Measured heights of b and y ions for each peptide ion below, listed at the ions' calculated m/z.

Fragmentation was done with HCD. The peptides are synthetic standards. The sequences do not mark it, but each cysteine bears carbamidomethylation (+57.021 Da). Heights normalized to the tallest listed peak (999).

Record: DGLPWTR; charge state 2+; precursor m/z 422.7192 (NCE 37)
  173.056 : 110 "b2"
  175.119 : 250 "y1"
  276.167 : 150 "y2"
  280.153 : 260 "y4^2"
  286.140 : 20 "b3"
  462.246 : 440 "y3"
  559.299 : 999 "y4"

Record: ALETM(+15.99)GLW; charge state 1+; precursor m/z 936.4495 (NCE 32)
  185.128 : 629 "b2"
  205.097 : 370 "y1"
  314.171 : 340 "b3"
  318.181 : 170 "y2"
  415.219 : 599 "b4"
  522.238 : 190 "y4"
  562.254 : 290 "b5"
  619.276 : 999 "b6"
  623.286 : 180 "y5"
  732.360 : 350 "b7"

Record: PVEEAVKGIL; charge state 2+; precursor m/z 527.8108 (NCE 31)
  132.102 : 210 "y1"
  197.128 : 999 "b2"
  245.186 : 70 "y2"
  326.171 : 300 "b3"
  405.721 : 190 "b8^2"
  430.302 : 509 "y4"
  455.214 : 170 "b4"
  462.263 : 80 "b9^2"
  526.251 : 340 "b5"
  529.371 : 160 "y5"
  600.408 : 140 "y6"
  625.319 : 270 "b6"
  729.451 : 190 "y7"
  753.414 : 40 "b7"
  810.436 : 210 "b8"
  858.493 : 739 "y8"
  923.520 : 70 "b9"
  957.562 : 240 "y9"

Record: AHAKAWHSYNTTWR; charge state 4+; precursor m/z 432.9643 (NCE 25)
  175.119 : 150 "y1"
  209.103 : 330 "b2"
  231.627 : 30 "y3^2"
  280.140 : 70 "b3"
  282.150 : 30 "y4^2"
  351.507 : 10 "b9^3"
  361.198 : 999 "y2"
  389.521 : 100 "b10^3"
  401.709 : 80 "b7^2"
  417.528 : 70 "y9^3"
  423.204 : 40 "b11^3"
  445.225 : 160 "b8^2"
  462.246 : 529 "y3"
  479.272 : 10 "b5"
  507.585 : 10 "y12^3"
  526.757 : 160 "b9^2"
  553.271 : 40 "y13^3"
  563.294 : 190 "y4"
  583.778 : 430 "b10^2"
  625.789 : 110 "y9^2"
  634.302 : 100 "b11^2"
  661.307 : 20 "y10^2"
  665.352 : 10 "b6"
  677.337 : 100 "y5"
  802.411 : 20 "b7"

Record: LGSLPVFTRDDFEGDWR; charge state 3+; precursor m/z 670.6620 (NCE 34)
  171.113 : 180 "b2"
  175.119 : 80 "y1"
  258.145 : 310 "b3"
  361.198 : 999 "y2"
  533.247 : 60 "y4"
  648.784 : 20 "y10^2"
  662.289 : 20 "y5"
  722.318 : 150 "y11^2"
  771.852 : 100 "y12^2"
  809.358 : 90 "y6"
  820.379 : 859 "y13^2"
  876.921 : 40 "y14^2"
  920.437 : 100 "y15^2"
  924.385 : 30 "y7"
  948.947 : 190 "y16^2"
  1039.412 : 30 "y8"

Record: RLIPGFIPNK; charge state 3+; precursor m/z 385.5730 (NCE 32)
  147.113 : 110 "y1"
  179.608 : 50 "y3^2"
  261.156 : 280 "y2"
  270.192 : 300 "b2"
  358.208 : 999 "y3"
  383.277 : 569 "b3"
  386.721 : 40 "y7^2"
  471.293 : 110 "y4"
  480.329 : 10 "b4"
  537.351 : 589 "b5"
  618.361 : 20 "y5"
  675.382 : 80 "y6"
  684.419 : 390 "b6"
  772.435 : 20 "y7"

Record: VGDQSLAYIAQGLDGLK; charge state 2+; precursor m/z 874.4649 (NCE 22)
  147.113 : 140 "y1"
  400.183 : 140 "b4"
  432.245 : 140 "y4"
  600.299 : 310 "b6"
  602.351 : 290 "y6"
  671.336 : 420 "b7"
  730.409 : 250 "y7"
  796.420 : 240 "y15^2"
  801.446 : 949 "y8"
  834.399 : 440 "b8"
  914.531 : 599 "y9"
  947.483 : 380 "b9"
  1018.520 : 190 "b10"
  1077.594 : 909 "y10"
  1146.579 : 220 "b11"
  1148.631 : 999 "y11"
  1261.715 : 200 "y12"
  1348.747 : 150 "y13"
  1488.733 : 210 "b15"

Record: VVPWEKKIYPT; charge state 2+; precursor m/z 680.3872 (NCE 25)
  199.144 : 40 "b2"
  217.118 : 80 "y2"
  380.182 : 20 "y3"
  532.792 : 10 "y8^2"
  581.319 : 999 "y9^2"
  630.853 : 30 "y10^2"
  749.456 : 10 "y6"
  878.498 : 20 "y7"
  1064.578 : 10 "y8"
  1143.656 : 30 "b9"
  1161.630 : 70 "y9"

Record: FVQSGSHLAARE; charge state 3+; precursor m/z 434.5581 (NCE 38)
  148.060 : 90 "y1"
  247.144 : 80 "b2"
  304.162 : 60 "y2"
  348.693 : 320 "y6^2"
  375.203 : 210 "b3"
  392.209 : 70 "y7^2"
  420.720 : 70 "y8^2"
  446.236 : 999 "y4"
  464.238 : 170 "b9^2"
  519.256 : 230 "b5"
  528.265 : 10 "y10^2"
  559.320 : 819 "y5"
  696.379 : 190 "y6"
  783.411 : 70 "y7"
  840.432 : 190 "y8"
  927.468 : 210 "b9"